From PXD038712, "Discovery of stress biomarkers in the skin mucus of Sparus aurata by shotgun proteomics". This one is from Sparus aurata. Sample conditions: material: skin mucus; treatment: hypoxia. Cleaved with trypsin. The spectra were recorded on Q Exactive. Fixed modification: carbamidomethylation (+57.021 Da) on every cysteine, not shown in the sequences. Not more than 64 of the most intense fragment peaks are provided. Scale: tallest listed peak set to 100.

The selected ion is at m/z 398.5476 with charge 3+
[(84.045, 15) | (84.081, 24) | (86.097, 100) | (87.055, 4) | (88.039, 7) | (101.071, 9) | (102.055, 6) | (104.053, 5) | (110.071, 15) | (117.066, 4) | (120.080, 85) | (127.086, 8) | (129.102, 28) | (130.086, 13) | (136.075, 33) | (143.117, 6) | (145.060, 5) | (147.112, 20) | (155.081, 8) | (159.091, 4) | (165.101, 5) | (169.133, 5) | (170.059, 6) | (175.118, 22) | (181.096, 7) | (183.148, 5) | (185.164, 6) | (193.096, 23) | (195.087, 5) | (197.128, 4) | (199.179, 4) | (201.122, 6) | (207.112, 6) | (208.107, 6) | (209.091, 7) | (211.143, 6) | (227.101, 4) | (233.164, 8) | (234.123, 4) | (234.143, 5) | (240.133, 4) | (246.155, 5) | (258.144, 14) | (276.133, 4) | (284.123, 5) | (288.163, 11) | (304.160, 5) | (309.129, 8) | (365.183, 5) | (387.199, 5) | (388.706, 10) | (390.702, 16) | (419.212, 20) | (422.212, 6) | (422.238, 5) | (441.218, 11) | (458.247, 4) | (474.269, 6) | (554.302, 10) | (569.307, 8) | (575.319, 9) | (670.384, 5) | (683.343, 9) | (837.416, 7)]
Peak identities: 86.097: Imm-L/I, 175.118: y(1), 419.212: y(7) 2+, 390.702: y(6) 2+, 110.071: Imm-H, 84.045: Imm-E-H2O, 258.144: b(3), 441.218: y(3), 554.302: y(4), 683.343: y(5), 837.416: y(7), 102.055: Imm-E, 304.160: y(2), 284.123: int. GPE, 145.060: b(2), 117.066: a(2), 240.133: b(3)-H2O
Plausible peptides:
1. SGLVGPELHER | 0.99
PTMs: none
Formula: C51H84N16O17
Theoretical neutral mass: 1192.6200 Da
Matched intensity: 37%
Protein match: Plectin (pleca, A0A671YRC3)
Location: 3285-3295
Observed mass: 1192.621 Da
Stretches of unproven order: S1-G2